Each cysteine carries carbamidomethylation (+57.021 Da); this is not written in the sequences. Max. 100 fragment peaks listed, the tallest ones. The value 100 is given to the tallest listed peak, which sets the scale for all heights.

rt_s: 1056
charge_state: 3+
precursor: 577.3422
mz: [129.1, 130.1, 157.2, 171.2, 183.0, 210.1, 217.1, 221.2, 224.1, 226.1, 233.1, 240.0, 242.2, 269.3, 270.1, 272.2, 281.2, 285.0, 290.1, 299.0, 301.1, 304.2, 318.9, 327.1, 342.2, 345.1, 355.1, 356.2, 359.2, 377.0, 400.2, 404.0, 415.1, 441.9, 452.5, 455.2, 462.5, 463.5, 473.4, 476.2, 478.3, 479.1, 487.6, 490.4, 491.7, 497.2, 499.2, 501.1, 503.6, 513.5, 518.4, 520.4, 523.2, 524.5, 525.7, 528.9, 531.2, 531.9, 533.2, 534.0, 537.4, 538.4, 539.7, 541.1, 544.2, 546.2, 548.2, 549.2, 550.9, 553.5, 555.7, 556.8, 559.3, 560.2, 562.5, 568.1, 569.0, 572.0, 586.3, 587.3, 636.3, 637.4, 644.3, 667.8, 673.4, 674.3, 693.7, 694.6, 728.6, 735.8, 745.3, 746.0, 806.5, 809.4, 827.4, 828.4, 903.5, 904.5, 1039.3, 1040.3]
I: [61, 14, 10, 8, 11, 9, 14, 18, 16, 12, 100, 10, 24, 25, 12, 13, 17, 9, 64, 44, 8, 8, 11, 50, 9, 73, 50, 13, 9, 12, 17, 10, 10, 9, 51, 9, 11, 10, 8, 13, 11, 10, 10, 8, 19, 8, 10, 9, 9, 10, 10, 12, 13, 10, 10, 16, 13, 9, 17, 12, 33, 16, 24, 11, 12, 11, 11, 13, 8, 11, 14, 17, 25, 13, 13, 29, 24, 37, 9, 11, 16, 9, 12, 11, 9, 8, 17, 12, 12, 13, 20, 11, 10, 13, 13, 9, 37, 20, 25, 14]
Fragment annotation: 272.2 (y2 +PR), 400.2 (y3 +Q), 537.4 (y4 +H), 636.3 (y5 +V), 806.5 (y7 +GL), 404.0 (y7(2+)), 903.5 (y8 +P), 452.5 (y8(2+)), 242.2 (b2 +LK), 827.4 (b7), 538.4 (y4 M+1), 828.4 (b7 M+1), 904.5 (y8 M+1)
Peptide matches:
#1 LKTNKEIPGLVHQPR (prob. 0.99)
Molecular formula: C77H132N24O21
Theoretical neutral mass: 1728.9999 Da
Precursor mass error: +2.8 ppm
Share of listed intensity explained: 15%
Cleavages seen: 7 of 14
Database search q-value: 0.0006
Measured neutral mass: 1729.005 Da
Residues the ladder does not order: L1-K2, T3-I7, G9-L10, P14-R15

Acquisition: The sample originates from Sus scrofa domesticus. Sample details: strain: Duroc; material: seminal plasma extracellular vesicles; method: nano-LC C18, Orbitrap Fusion Lumos, positive mode, data-dependent acquisition. For digestion, trypsin was used. Fragmentation type: HCD. Low-resolution MS/MS; allow 0.5 m/z on fragment masses.